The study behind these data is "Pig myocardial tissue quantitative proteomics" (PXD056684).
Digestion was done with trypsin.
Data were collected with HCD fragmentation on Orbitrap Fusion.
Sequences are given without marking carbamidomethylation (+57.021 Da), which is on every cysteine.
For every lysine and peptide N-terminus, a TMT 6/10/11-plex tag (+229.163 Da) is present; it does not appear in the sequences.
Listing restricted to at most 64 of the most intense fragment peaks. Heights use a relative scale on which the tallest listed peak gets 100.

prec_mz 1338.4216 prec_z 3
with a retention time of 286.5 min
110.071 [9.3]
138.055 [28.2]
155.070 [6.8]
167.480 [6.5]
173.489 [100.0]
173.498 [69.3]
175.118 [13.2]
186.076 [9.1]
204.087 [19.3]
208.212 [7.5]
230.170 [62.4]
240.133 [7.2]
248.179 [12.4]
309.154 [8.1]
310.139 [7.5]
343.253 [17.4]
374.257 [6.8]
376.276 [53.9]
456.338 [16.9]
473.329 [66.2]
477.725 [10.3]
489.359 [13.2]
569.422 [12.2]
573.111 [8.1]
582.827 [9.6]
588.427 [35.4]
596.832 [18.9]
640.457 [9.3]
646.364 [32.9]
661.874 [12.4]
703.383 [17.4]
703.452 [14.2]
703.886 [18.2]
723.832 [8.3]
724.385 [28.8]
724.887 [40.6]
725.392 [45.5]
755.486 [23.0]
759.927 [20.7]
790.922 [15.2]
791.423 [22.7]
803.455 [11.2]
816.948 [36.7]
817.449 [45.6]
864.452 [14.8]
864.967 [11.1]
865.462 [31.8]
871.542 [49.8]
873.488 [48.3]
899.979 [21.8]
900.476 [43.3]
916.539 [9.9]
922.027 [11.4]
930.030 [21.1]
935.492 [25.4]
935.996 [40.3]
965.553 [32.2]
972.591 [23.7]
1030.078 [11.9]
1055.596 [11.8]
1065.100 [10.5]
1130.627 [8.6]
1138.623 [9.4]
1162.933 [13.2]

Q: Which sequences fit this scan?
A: {"LLLADENGHVGGLNLLAAGAM[Oxidation]AGVPAASLVTPADVIK": "99%"}

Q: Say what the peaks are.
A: 110.071 (imm(H)) | 230.170 (tag ion) | 240.133 (PAA internal) | 343.253 (b1) | 376.276 (y1) | 456.338 (b2) | 489.359 (y2) | 569.422 (b3) | 588.427 (y3) | 596.832 (b9^2) | 640.457 (b4) | 646.364 (b10^2) | 703.383 (b12^2) | 703.452 (y4) | 703.886 (b12^2 M+1) | 755.486 (b5) | 759.927 (b13^2) | 816.948 (b14^2) | 817.449 (b14^2 M+1) | 871.542 (y6) | 873.488 (b15^2) | 930.030 (b16^2) | 965.553 (b17^2) | 972.591 (y7) | 1055.596 (b8) | 1065.100 (b20^2) | 1138.623 (b21^2)

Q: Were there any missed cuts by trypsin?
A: None were missed.

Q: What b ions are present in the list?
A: b1, b2, b3, b4, b5, b8, b9, b10, b12, b13, b14, b15, b16, b17, b20 and b21.

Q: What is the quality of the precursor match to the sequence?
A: Referenced to the computed m/z of 1338.4218, the error is -0.2 ppm.